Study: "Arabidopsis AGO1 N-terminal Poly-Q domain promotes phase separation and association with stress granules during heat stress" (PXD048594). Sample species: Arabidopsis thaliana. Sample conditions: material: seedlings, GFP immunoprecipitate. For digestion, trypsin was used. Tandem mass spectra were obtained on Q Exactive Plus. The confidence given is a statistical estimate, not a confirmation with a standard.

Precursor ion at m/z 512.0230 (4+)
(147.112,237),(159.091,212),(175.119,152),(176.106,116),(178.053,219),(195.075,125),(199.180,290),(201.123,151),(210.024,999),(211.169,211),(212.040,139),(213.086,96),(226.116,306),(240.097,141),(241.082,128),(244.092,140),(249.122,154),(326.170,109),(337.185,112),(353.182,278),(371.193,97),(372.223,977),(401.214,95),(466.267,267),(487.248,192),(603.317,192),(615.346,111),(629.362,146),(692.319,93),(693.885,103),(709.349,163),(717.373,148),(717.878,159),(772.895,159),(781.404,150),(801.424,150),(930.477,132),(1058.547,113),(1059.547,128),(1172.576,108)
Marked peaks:
y1 147.112
y3 372.223
y4 487.248
y5 615.346
y6 801.424
y6(2+) 401.214
y7 930.477
y8 1058.547
y9(2+) 603.317
y11(2+) 717.373
y12(2+) 781.404
b3 371.193
y12-NH3(2+) 772.895
b2-H2O 240.097
b2-NH3 241.082
b3-H2O 353.182
b4-H2O 466.267
b6-H2O 709.349
internal DP 213.086
internal PQ 226.116
internal QD 244.092
W immonium 159.091
y11(2+) isotope 717.878
y8 isotope 1059.547
Sequence: QELIQDLFKEWKDPQK
Confidence: very high
Modifications: none; Monoisotopic mass: 2044.0629 Da; Explained intensity: 60%; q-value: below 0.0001; Residues whose order the peaks leave open: Q1-L3, D6-L7, P14-Q15